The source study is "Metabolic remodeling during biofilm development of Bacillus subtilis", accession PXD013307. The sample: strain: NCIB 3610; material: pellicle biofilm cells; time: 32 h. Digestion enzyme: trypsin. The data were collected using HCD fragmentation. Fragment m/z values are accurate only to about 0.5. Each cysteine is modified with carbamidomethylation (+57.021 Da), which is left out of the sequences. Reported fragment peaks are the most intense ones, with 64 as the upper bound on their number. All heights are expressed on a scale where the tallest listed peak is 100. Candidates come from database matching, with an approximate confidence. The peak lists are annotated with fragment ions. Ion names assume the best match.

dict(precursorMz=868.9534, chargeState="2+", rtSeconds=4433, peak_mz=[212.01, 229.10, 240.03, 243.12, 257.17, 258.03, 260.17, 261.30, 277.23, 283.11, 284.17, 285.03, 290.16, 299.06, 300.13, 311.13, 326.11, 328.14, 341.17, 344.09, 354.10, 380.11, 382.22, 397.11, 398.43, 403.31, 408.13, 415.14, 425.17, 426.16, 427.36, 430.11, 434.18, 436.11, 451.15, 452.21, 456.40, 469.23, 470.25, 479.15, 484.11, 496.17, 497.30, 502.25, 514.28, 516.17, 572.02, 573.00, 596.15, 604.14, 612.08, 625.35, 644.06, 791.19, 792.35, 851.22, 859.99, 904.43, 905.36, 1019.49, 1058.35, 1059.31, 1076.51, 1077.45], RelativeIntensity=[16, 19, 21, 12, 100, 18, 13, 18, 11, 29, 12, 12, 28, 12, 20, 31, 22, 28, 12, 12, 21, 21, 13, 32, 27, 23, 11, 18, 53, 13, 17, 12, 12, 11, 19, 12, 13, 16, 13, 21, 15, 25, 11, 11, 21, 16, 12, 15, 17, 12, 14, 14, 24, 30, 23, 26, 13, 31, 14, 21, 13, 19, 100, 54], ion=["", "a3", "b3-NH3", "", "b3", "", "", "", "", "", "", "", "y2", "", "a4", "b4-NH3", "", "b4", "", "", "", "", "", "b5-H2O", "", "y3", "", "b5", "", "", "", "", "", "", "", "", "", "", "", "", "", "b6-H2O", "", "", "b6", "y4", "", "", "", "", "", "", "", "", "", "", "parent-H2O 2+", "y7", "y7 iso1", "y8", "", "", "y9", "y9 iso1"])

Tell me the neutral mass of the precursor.
Mass (neutral) 1735.892 Da, computed as (m/z − 1.00728) × 2.

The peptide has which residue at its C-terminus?
Arginine, symbol R.

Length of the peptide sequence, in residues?
16 residues long.

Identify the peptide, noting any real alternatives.
ANAASVFGDIFQLLDR (0.99)

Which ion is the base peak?
The ion at m/z 257.17 is b3, corresponding to the first 3 residues (ANA), charge 1+.

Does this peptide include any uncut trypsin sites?
No missed cleavages.